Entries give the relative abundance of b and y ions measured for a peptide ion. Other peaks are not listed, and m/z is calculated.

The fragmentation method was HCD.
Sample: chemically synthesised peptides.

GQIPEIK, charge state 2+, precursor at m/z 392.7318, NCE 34
147.1128 / 33 = y1, 186.0873 / 100 = b2, 243.6497 / 8 = y4 2+,
260.1969 / 63 = y2, 299.1714 / 3 = b3, 389.2395 / 8 = y3,
486.2922 / 91 = y4, 599.3763 / 23 = y5

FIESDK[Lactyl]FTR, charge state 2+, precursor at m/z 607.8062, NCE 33
175.1190 / 7 = y1, 261.1598 / 12 = b2, 276.1666 / 4 = y2,
312.1792 / 1 = y4 2+, 369.6927 / 1 = y5 2+, 390.2024 / 1 = b3,
413.2087 / 1 = y6 2+, 423.2350 / 7 = y3, 477.2344 / 1 = b4,
623.3511 / 17 = y4, 738.3781 / 7 = y5, 792.3774 / 1 = b6,
825.4101 / 36 = y6, 954.4527 / 100 = y7, 1067.5367 / 9 = y8

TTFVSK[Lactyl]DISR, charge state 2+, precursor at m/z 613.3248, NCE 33
175.1190 / 21 = y1, 203.1026 / 13 = b2, 262.1510 / 7 = y2,
350.1711 / 7 = b3, 375.2350 / 12 = y3, 389.2087 / 5 = y6 2+,
438.7429 / 4 = y7 2+, 490.2620 / 12 = y4, 690.3781 / 10 = y5,
777.4101 / 100 = y6, 876.4785 / 52 = y7, 1023.5469 / 51 = y8,
1124.5946 / 3 = y9

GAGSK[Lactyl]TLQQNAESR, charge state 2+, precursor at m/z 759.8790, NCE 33
129.0659 / 5 = b2, 175.1190 / 14 = y1, 186.0873 / 6 = b3,
262.1510 / 24 = y2, 273.1194 / 5 = b4, 391.1936 / 11 = y3,
462.2307 / 11 = y4, 473.2354 / 4 = b5, 473.2411 / 4 = y8 2+,
574.2831 / 3 = b6, 576.2736 / 25 = y5, 623.8229 / 2 = y10 2+,
687.3672 / 2 = b7, 704.3322 / 41 = y6, 832.3907 / 69 = y7,
943.4843 / 1 = b9, 945.4749 / 64 = y8, 1046.5225 / 100 = y9,
1246.6385 / 20 = y10, 1333.6707 / 3 = y11, 1390.6921 / 4 = y12